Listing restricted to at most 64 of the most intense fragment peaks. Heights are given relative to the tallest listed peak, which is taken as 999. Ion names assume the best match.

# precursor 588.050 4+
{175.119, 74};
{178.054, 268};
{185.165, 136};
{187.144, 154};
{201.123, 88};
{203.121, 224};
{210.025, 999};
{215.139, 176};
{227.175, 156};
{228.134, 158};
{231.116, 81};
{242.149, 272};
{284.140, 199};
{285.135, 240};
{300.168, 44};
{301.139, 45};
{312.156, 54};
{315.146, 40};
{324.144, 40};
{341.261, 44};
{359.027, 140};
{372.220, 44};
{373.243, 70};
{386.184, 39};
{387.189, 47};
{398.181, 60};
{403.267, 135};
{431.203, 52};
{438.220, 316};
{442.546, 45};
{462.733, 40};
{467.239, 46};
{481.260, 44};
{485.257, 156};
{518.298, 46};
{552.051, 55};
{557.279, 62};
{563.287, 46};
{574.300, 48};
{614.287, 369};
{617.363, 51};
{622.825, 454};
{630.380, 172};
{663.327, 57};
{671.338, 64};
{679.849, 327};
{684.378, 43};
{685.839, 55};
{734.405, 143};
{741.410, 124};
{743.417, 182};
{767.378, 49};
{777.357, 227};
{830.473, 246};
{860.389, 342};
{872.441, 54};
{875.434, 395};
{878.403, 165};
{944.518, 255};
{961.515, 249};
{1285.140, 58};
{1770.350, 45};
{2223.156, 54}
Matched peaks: 285.135 [b2]; 386.184 [b3]; 398.181 [internal-NPW]; 403.267 [y3]; 467.239 [b4-H2O]; 481.260 [y9++]; 485.257 [b4]; 518.298 [y4]; 574.300 [y10++]; 614.287 [b5]; 617.363 [y5]; 622.825 [y11++]; 671.338 [y12-NH3++]; 679.849 [y12++]; 685.839 [b11-H2O++]; 777.357 [b6]; 830.473 [y8]; 860.389 [b7-H2O]; 878.403 [b7]; 961.515 [y9]
Sequence: HFTVEYTINPWMGGVVDKQK 0.99
Mods: none
Molecular formula: C108H161N27O30S
Monoisotopic mass: 2348.1623 Da
Bond coverage: 14 of 19
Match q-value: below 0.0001

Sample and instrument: Species sampled: Caenorhabditis elegans. Sample conditions: material: whole worms; extract: tryptic digest of worm lysate. The protein sample was treated with trypsin for digestion. Instrument used: Q Exactive.